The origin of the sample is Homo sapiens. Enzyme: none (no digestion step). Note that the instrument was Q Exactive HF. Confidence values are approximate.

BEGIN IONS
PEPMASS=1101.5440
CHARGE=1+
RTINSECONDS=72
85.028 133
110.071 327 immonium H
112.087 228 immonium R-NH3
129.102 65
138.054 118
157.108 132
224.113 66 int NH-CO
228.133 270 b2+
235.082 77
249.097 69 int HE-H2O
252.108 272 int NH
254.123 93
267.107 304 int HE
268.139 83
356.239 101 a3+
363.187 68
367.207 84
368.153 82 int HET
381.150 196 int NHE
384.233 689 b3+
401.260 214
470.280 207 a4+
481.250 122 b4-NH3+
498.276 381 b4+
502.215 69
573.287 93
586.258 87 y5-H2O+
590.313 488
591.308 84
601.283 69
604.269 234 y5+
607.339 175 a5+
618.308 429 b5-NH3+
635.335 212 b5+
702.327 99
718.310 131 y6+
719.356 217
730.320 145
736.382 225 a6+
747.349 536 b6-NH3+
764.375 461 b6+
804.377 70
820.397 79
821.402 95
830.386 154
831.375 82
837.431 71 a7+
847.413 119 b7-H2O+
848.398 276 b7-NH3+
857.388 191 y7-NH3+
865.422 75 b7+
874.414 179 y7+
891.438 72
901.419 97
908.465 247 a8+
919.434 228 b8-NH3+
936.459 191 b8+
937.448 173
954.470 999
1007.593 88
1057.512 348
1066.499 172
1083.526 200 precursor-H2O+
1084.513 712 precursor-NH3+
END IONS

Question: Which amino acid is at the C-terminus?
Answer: That is phenylalanine (F).

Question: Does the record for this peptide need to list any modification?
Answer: No, there is none to report.

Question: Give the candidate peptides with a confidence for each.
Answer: VQRNHETAF (very high)

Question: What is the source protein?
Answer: Induced myeloid leukemia cell differentiation protein Mcl-1 (MCL1, Q07820), residues 220 to 228.